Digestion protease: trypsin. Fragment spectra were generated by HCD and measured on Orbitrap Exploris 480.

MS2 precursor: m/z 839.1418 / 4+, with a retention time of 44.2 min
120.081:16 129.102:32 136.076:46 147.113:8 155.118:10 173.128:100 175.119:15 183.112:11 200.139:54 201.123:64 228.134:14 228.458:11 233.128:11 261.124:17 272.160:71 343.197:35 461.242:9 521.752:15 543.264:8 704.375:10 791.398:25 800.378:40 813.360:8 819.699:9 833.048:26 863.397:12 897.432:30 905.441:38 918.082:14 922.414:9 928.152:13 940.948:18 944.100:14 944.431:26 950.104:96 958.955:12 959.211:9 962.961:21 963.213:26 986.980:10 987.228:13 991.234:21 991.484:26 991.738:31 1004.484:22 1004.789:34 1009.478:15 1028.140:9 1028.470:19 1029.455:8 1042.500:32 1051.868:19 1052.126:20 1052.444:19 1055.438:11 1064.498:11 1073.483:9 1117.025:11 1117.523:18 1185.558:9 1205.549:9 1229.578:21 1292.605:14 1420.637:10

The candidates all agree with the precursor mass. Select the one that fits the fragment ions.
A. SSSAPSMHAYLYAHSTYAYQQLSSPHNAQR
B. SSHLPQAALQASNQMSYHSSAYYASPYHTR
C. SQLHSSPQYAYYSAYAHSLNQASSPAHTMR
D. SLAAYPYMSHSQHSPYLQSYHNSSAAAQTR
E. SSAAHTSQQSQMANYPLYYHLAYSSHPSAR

D fits best. Looking at matched b and y ions, we get 2 for A, 1 for B, 3 for C, 21 for D and 3 for E.

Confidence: 99%
Peak labels:
  173.128 a_2
  950.104 y_25 3+
  272.160 b_3
  201.123 b_2
  136.076 imm. Y
  905.441 y_9
  343.197 b_4
  1042.500 y_10
  897.432 b_8
  791.398 y_8
  1028.470 y_27 3+ isotope
  1117.523 y_20 2+ isotope
  940.948 y_17 2+
  261.124 internal-YP
  175.119 y_1
  521.752 y_10 2+
  1009.478 y_18 2+
  1292.605 y_12
  863.397 y_23 3+
  233.128 internal-YP-CO
  1117.025 y_20 2+
  183.112 b_2-H2O
  1064.498 y_19-H2O 2+
  704.375 y_7
  1420.637 y_13
  1205.549 y_11
  1028.140 y_27 3+
  1185.558 y_21 2+
  819.699 y_22 3+
  461.242 internal-SPYL